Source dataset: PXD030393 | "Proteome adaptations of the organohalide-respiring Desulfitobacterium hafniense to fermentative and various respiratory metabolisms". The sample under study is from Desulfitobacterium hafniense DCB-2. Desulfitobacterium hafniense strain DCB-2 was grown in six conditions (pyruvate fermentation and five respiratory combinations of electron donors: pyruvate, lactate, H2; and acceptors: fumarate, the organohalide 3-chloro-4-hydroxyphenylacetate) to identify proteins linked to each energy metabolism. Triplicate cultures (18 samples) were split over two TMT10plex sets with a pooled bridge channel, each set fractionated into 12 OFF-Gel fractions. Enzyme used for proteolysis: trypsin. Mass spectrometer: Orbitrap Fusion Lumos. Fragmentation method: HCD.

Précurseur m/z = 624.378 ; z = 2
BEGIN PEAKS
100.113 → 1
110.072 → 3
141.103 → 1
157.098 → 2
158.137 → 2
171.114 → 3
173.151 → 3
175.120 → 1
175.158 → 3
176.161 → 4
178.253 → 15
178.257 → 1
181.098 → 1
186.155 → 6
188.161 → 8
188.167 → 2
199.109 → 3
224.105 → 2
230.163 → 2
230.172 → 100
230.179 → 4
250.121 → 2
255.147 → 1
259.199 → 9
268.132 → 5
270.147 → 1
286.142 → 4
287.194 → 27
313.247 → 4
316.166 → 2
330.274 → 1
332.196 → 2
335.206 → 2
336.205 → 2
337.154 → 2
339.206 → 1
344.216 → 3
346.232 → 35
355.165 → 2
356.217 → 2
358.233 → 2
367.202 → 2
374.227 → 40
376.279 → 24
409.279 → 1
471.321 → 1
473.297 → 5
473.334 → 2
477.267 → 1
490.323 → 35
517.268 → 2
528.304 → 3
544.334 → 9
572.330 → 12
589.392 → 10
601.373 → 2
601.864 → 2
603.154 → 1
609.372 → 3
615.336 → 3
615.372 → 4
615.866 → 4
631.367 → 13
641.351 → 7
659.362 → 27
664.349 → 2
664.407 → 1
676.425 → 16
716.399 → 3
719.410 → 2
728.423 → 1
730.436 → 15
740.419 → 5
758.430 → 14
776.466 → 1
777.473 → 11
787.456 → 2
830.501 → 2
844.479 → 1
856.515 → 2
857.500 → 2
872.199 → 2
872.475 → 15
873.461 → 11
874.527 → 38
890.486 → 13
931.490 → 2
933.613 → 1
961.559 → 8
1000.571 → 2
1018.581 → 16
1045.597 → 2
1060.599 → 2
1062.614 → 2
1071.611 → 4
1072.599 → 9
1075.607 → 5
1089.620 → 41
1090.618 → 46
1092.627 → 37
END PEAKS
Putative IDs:
1. [+229.1629]-GSPTSVNK[+229.1629] (almost certain, 99%)
PTMs: a TMT 6/10/11-plex tag on the N-terminus and a TMT 6/10/11-plex tag on K8; Formula: C48[13C]8H96N12[15N]2O17; Calculated mass: 1246.7287 Da; Cleavages seen: 7 of 7; Protein: Electron transfer flavoprotein small subunit (Dhaf_2776, B8FX81); Location: 223-230; Neutral mass: 1246.741 Da
Ion assignments: 171.11 -> internal PT-CO; 181.10 -> internal PT-H2O; 199.11 -> internal PT; 230.17 -> tag ion; 259.20 -> a1+; 268.13 -> internal SPT-H2O; 286.14 -> internal SPT; 287.19 -> b1+; 346.23 -> a2+; 356.22 -> b2-H2O+; 374.23 -> b2+; 376.28 -> y1+; 473.30 -> y2-NH3+; 490.32 -> y2+; 544.33 -> a4+; 572.33 -> b4+; 589.39 -> y3+; 615.37 -> p-H2O++; 615.87 -> p-NH3++; 631.37 -> a5+; 641.35 -> b5-H2O+; 659.36 -> b5+; 676.43 -> y4+; 730.44 -> a6+; 740.42 -> b6-H2O+; 758.43 -> b6+; 777.47 -> y5+; 844.48 -> a7+; 856.52 -> y6-H2O+; 857.50 -> y6-NH3+; 872.48 -> b7+; 874.53 -> y6+; 961.56 -> y7+